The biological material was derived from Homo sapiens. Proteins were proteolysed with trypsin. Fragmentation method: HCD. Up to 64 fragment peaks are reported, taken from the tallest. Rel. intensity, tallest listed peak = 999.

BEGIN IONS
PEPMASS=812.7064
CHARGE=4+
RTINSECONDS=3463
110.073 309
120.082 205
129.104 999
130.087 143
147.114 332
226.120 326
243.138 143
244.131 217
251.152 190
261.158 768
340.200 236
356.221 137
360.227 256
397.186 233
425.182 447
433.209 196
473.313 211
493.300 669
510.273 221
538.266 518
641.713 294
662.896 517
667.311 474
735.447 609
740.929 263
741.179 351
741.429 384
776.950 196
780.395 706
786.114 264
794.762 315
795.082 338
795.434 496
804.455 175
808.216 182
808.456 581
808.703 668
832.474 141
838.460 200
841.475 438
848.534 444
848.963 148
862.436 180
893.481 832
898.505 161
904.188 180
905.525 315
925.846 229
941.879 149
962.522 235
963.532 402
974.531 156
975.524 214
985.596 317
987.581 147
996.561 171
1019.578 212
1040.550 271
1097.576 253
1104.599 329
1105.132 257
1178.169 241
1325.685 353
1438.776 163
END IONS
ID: ASEHLELIFGLDLKEVEPNKHIYVLVNK, 99%
Precursor mass error: +9.6 ppm | Cleavages seen: 21 of 27 | Taxon: Homo sapiens | Measured neutral mass: 3246.796 Da | Order not shown by the fragments: A1-E3, V16-E17, P18-K20, Y23-V24
Assignments: {"147.114": "y1", "261.158": "y2", "360.227": "y3", "473.313": "y4", "735.447": "y6", "848.534": "y7", "985.596": "y8", "493.300": "y8++", "662.896": "y11++", "776.950": "y13++", "841.475": "y14++", "905.525": "y15++", "641.713": "y16+++", "1019.578": "y17++", "1178.169": "y20++", "904.188": "y23+++", "941.879": "y24+++", "740.929": "y25++++", "425.182": "b4", "538.266": "b5", "667.311": "b6", "780.395": "b7", "893.481": "b8", "1040.550": "b9", "1097.576": "b10", "1325.685": "b12", "1438.776": "b13", "962.522": "b17++", "838.460": "b22+++", "925.846": "b24+++", "963.532": "b25+++", "996.561": "b26+++", "129.104": "y1-H2O", "130.087": "y1-NH3", "244.131": "y2-NH3", "832.474": "y14-H2O++", "397.186": "a4", "510.273": "a5", "808.456": "prec-NH3++++", "243.138": "LE internal", "251.152": "HL internal", "340.200": "PNK internal", "356.221": "LEL internal", "433.209": "FGLD internal", "110.073": "Imm-H", "120.082": "Imm-F", "741.179": "y25++++ M+1", "741.429": "y25++++ M+2", "808.703": "prec-NH3++++ M+1"}